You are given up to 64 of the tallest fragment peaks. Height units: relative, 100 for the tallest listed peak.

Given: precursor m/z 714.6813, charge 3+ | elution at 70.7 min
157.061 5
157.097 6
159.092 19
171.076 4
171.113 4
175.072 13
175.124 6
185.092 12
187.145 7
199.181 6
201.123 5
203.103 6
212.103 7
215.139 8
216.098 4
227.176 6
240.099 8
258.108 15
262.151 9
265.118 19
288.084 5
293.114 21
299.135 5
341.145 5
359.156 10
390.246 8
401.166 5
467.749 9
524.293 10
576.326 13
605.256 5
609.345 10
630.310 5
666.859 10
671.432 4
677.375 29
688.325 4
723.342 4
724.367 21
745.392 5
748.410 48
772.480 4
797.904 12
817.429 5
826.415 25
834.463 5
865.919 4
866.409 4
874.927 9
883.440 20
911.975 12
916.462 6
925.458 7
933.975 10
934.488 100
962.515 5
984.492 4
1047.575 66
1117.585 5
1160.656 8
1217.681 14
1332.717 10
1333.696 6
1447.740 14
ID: SSTTNGFDDGIIWATWKSR
P(correct): 0.99
Other candidates: none in contention
Molecular formula: C95H140N26O31
Cleavages seen: 15 of 18
Stretches of unproven order: S18-R19
Peak labels:
mz,ion
157.061,b2-H2O
159.092,imm(W)
171.113,int. GI
175.072,b2
185.092,int. TT-H2O
199.181,int. II-CO
203.103,int. TT
216.098,int. TN
227.176,int. II
258.108,b3-H2O
262.151,y2
288.084,int. DDG
359.156,b4-H2O
390.246,y3
401.166,int. DDGI
467.749,y7++
524.293,y8++
576.326,y4
609.345,y10++
666.859,y11++
677.375,y5
724.367,y12++
748.410,y6
797.904,y13++
826.415,y14++
874.927,y15-NH3++
883.440,y15++
925.458,y16-NH3++
934.488,y7
984.492,y17++
1047.575,y8
1160.656,y9
1217.681,y10
1332.717,y11
1447.740,y12

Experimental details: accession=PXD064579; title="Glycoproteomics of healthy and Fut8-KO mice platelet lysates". Origin (species): Mus musculus. Platelet lysate proteins reduced, alkylated, trypsin digested, desalted on R3-C18 SPE, glycopeptides enriched by ZIC-HILIC-C8 SPE; nanoLC C18 75 min gradient, Orbitrap Exploris 480 positive mode DDA top10 HCD. Experimental condition: material: platelet lysate; extract: HILIC glycopeptide enrichment of tryptic peptides. Digestion of the proteins employed trypsin. MS/MS on Orbitrap Exploris 480, fragmentation by HCD.